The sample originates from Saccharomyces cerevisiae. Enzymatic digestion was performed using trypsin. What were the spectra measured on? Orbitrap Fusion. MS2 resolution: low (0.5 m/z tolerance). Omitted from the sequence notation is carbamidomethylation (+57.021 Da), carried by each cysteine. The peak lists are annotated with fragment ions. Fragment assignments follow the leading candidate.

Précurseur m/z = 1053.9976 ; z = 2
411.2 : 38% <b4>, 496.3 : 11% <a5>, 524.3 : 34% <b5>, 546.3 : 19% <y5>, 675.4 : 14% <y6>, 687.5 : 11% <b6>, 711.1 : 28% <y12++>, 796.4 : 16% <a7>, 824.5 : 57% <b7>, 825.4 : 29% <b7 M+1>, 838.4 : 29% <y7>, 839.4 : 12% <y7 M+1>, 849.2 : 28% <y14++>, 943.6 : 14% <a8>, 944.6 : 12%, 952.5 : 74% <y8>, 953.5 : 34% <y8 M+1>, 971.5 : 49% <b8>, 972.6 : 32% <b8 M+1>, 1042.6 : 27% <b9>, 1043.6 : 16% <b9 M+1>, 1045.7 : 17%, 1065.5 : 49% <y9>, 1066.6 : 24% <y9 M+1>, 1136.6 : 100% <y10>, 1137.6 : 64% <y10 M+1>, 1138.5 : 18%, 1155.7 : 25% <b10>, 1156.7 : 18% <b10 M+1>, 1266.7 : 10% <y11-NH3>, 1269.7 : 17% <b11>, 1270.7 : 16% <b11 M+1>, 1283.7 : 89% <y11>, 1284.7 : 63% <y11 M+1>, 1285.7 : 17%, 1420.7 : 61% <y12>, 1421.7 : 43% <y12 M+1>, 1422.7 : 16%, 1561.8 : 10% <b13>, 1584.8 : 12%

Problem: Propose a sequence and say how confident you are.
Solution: (pyro)-QALDLYHFALNYENEAGR
Probability correct: 0.99

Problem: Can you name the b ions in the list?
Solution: b4, b5, b6, b7, b8, b9, b10, b11 and b13.

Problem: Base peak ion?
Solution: The ion at m/z 1136.6 is y10, corresponding to the last 10 residues (ALNYENEAGR), charge 1+.

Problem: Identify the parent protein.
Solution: Transcription regulatory protein SNF2 (SNF2, P22082), residues 1553 to 1570.

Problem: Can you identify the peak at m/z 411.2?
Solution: The ion b4 gives the peak at m/z 411.2; it corresponds to the first 4 residues (QALD), charge 1+.